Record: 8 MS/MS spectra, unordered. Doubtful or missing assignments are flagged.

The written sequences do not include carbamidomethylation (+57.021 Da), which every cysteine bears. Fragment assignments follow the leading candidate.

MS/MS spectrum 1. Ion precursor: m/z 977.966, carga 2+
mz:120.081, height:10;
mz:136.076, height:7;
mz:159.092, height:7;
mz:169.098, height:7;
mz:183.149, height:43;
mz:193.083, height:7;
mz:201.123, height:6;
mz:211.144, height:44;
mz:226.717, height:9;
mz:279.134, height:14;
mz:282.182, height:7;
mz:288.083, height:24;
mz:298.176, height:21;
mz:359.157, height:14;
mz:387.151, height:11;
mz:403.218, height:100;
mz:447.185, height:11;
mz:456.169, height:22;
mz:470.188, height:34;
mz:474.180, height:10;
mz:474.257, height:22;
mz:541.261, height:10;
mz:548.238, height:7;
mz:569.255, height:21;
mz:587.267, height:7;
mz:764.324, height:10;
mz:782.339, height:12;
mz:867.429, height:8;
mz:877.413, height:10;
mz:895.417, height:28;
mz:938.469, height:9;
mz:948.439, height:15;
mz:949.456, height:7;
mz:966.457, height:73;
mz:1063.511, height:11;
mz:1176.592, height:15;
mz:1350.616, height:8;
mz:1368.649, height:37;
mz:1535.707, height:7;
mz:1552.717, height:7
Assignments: y4 403.218, y13 1368.649, b3 288.083, b5-H2O 456.169, y5 474.257, b6-H2O 569.255, int. SIP 298.176, a4 359.157, b4 387.151, int. PGEY 447.185, imm(F) 120.081, b5 474.180, b15 1552.717, imm(Y) 136.076, y2 193.083, int. PGEYT 548.238, int. LAP 282.182, b6 587.267
Best match: DDGVSIPGEYTSFLAPISS [very likely]
Modified residues: none
Backbone bonds with an ion: 7 of 18
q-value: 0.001
Source protein: Protein arginine N-methyltransferase 5 (PRMT5, O14744)
Observed mass: 1953.917 Da
Peptide ends: one end was not made by the enzyme

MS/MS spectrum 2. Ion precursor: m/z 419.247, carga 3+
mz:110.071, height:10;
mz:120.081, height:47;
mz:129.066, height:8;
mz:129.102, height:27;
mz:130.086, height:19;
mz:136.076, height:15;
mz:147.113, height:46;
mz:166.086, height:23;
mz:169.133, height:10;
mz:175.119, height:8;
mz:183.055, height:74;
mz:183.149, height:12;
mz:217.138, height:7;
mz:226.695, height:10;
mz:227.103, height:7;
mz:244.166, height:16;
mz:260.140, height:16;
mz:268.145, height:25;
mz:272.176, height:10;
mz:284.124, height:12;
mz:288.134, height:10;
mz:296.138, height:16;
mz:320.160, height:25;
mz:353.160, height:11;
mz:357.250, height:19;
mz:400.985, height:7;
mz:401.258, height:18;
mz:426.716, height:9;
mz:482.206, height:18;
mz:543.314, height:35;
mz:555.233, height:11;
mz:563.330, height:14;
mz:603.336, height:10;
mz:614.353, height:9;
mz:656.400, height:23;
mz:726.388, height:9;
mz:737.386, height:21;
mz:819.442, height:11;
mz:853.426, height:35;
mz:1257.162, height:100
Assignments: y1 147.113, y1-H2O 129.102, y1-NH3 130.086, y2 244.166, y5 614.353
Best match: KIESIAELQPK [likely]; else KVVESGGPEILK [long shot]
More than one peptide fits the precursor and some of the fragments.
Observed mass: 1254.719 Da

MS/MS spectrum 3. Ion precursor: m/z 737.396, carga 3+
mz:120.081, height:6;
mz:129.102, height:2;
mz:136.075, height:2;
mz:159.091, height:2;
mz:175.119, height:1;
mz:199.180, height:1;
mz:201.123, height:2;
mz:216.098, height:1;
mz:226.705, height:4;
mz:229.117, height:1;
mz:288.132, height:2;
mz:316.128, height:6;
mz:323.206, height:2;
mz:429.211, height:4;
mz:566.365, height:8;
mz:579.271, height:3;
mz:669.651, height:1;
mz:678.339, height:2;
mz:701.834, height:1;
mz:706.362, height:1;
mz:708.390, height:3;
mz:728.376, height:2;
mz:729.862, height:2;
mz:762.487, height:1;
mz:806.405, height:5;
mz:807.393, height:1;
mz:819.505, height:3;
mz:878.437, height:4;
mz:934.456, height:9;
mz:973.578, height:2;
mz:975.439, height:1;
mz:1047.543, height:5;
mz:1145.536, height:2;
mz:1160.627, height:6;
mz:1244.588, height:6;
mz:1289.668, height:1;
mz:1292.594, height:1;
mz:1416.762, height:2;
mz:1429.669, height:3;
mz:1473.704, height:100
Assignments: y5 566.365, imm(F) 120.081, y8 819.505, b10 1145.536, imm(Y) 136.075, y1-H2O 129.102, b11 1292.594, y7 762.487, b8 975.439
Best match: AIHNFYDNIGFVGPVPPKPK [very likely]
Modified residues: none
Backbone bonds with an ion: 6 of 19
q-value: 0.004
Source protein: TGF-beta-activated kinase 1 and MAP3K7-binding protein 2 (TAB2, Q9NYJ8)
Observed mass: 2209.166 Da
Peptide ends: one end was not made by the enzyme

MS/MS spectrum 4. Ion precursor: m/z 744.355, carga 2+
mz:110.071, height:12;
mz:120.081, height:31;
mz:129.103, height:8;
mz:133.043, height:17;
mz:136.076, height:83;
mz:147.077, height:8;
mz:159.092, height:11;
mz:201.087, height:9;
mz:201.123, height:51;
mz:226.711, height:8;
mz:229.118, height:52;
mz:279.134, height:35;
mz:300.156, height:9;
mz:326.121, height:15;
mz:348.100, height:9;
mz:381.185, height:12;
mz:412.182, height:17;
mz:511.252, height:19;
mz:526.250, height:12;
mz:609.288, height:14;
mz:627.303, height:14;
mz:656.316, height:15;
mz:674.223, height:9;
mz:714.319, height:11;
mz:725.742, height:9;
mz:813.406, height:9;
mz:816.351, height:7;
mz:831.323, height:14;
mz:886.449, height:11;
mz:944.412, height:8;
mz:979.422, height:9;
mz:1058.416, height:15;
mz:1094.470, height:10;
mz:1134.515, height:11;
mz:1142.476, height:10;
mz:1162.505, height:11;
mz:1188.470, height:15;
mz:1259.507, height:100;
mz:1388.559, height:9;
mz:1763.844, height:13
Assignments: b2 229.118, a2 201.123, imm(C(cam)) 133.043, y9 886.449, y2 147.077
Best match: DLNCVPEIADTLGA [toss-up]
Observed mass: 1486.695 Da

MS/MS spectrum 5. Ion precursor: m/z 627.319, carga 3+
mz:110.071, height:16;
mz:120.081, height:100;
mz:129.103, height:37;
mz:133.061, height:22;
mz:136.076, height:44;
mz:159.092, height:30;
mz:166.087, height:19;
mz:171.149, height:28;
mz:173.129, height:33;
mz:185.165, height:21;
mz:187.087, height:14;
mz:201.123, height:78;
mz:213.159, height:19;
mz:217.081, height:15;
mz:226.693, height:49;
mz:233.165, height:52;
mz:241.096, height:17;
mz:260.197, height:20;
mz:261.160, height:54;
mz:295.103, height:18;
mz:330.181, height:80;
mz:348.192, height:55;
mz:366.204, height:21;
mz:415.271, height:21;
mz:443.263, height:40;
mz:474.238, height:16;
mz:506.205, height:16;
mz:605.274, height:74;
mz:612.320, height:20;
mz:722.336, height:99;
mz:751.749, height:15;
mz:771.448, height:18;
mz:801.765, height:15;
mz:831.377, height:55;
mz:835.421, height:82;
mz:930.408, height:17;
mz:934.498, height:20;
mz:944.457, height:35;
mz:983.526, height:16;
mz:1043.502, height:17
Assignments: y6 722.336, y7 835.421, b6 605.274, b8 831.377, imm(Y) 136.076, y1-H2O 129.103, b9 944.457, y2 260.197, y8 934.498, b5 506.205
Best match: MPGGYVPEIVISEMDIK via the M+2 peak [very likely]
Modified residues: none
Backbone bonds with an ion: 7 of 16
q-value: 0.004
Source protein: UDP-N-acetylglucosamine transferase subunit ALG13 (ALG13, Q9NP73)
Observed mass: 1878.935 Da (M+2 peak)

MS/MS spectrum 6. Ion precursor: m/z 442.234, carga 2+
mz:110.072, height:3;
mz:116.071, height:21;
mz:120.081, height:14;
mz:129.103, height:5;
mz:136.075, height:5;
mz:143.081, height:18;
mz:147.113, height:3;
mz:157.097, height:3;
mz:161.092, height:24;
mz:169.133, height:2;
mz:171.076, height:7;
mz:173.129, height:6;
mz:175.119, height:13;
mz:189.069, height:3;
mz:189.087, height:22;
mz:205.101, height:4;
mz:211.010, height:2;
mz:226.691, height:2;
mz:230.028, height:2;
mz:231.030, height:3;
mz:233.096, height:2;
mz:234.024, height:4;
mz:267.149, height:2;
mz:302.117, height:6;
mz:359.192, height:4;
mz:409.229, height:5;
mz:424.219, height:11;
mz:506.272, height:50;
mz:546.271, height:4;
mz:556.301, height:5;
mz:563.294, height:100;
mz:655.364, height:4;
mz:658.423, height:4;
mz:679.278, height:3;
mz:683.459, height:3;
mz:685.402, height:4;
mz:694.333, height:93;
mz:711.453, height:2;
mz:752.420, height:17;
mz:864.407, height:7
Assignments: y6 752.420, imm(F) 120.081, y1 175.119, y4 556.301, y3 409.229, y5 655.364, imm(H) 110.072
Best match: MPVFHPR [very likely]
Modified residues: none
Backbone bonds with an ion: 5 of 6
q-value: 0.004
Source protein: Protein arginine N-methyltransferase 5 (PRMT5, O14744)
Observed mass: 882.453 Da
Peptide ends: one end was not made by the enzyme

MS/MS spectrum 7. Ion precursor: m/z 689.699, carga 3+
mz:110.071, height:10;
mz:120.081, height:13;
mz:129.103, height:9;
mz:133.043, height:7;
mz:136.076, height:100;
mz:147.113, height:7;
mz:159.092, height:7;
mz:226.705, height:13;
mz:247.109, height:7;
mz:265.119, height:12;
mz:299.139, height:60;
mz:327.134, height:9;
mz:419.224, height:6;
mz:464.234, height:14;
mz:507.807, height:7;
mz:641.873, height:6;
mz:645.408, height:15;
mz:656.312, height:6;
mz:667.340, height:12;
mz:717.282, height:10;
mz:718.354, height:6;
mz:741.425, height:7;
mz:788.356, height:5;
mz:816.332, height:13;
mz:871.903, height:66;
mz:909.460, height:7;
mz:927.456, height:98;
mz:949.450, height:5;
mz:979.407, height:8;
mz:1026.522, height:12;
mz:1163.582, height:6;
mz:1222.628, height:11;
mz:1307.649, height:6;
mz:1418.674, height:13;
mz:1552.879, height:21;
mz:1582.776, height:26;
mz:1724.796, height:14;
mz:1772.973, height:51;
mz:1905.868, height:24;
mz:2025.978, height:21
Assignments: imm(Y) 136.076, y15 1772.973, y13 1552.879, y5 645.408, imm(F) 120.081, a2 265.119, imm(H) 110.071, y12²⁺ 741.425
Best match: EYGYASLHKELEPFLLR via the M+2 peak [toss-up]
Observed mass: 2066.075 Da (M+2 peak)

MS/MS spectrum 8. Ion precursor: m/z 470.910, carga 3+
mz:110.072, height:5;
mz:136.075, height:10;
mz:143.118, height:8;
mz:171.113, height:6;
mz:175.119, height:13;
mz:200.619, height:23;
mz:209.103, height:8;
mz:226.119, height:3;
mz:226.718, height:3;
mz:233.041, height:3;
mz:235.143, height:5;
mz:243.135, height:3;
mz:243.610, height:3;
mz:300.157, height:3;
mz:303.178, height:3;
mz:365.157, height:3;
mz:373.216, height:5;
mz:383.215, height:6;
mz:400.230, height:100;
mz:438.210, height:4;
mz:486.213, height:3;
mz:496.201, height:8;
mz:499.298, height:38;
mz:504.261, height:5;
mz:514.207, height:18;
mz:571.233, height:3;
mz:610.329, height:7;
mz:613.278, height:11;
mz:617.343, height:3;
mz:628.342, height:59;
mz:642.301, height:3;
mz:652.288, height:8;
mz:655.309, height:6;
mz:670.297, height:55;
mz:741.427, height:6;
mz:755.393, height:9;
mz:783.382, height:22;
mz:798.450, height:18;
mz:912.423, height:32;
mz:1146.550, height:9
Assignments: y5 628.342, b6 670.297, b7 783.382, y1 175.119, a7 755.393, b6-H2O 652.288, y5-H2O 610.329, y6 741.427, a6 642.301, y2 303.178
Best match: CPVGQQLDPIQR [toss-up]; else CPVGQQLDIPQR [long shot]
Two adjacent residues could be the other way round.
Observed mass: 1409.708 Da

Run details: Source species: Homo sapiens. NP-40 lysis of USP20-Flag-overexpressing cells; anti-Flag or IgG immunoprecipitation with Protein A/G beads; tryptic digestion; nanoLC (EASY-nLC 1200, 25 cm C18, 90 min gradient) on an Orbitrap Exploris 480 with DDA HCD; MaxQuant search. Peptides were generated by digestion with trypsin. The spectra were recorded on Orbitrap Exploris 480. Multiply charged fragments may be listed at their singly charged m/z, since the data were charge-deconvoluted.